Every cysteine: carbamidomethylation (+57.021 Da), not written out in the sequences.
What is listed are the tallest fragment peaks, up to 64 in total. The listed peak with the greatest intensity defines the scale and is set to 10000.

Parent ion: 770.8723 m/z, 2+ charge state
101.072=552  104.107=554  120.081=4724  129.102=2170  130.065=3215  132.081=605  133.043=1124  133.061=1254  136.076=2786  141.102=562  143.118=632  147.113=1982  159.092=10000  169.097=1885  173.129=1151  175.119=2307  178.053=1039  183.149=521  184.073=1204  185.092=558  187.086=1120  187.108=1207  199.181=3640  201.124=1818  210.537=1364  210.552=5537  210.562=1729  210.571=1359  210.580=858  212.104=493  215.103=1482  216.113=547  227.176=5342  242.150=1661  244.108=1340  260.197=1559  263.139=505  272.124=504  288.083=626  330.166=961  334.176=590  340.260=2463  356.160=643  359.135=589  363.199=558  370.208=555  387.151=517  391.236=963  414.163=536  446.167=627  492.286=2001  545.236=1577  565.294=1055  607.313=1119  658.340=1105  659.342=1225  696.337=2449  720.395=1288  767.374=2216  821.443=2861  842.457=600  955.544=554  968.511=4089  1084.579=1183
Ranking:
1. VDDGWFTLDTMLK	0.99
Molecular formula: C70H105N15O22S
Theoretical neutral mass: 1539.7279 Da
Explained intensity: 37%
Bonds covered: 10 of 12
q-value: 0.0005
Labelled peaks: 147.113: y1, 260.197: y2, 391.236: y3, 492.286: y4, 607.313: y5, 720.395: y6, 821.443: y7, 968.511: y8, 215.103: b2, 387.151: b4, 129.102: y1-H2O, 187.108: a2, 288.083: internal DDG, 330.166: internal TLD, 359.135: internal DGW, 120.081: F immonium, 159.092: W immonium

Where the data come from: The sample material stems from Macrostomum lignano. Experimental condition: strain: DV1; material: tail tissue; extract: deglycosylated. Proteins were subjected to digestion with trypsin. MS2 spectra: HCD, acquired on Q Exactive.